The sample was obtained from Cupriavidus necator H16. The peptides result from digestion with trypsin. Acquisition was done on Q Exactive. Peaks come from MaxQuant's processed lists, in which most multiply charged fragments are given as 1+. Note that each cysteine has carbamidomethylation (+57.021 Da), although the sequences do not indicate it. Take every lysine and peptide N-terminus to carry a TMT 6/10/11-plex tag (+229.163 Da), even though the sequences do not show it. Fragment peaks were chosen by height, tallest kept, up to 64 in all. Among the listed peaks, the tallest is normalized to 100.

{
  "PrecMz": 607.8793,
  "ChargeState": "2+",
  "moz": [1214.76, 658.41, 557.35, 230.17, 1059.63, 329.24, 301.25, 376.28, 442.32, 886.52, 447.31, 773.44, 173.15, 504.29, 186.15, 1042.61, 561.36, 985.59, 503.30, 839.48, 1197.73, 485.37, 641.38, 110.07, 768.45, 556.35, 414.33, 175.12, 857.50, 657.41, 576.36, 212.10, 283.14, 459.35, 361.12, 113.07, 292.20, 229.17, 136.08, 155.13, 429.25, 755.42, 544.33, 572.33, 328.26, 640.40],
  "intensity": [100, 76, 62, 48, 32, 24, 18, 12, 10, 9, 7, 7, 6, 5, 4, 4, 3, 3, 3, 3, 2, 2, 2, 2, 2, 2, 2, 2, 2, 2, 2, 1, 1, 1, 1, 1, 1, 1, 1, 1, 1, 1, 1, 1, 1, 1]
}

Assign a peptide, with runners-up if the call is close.
VLDPNAK
ID confidence: 99%
Not ruled out: none close

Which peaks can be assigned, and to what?
- internal PN, 212.10
- tag ion, 230.17
- internal PNA, 283.14
- a1, 301.25
- b1, 329.24
- y1, 376.28
- a2, 414.33
- b2, 442.32
- y2, 447.31
- y3-NH3, 544.33
- b3, 557.35
- y3, 561.36
- y4-H2O, 640.40
- y4-NH3, 641.38
- y4, 658.41
- b5, 768.45
- y5, 773.44
- b6, 839.48
- y6, 886.52
- precursor, 1214.76

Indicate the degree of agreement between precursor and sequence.
Using the theoretical m/z of 607.8791, one obtains an error of +0.4 ppm.

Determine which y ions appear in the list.
y1, y2, y3, y4, y5 and y6.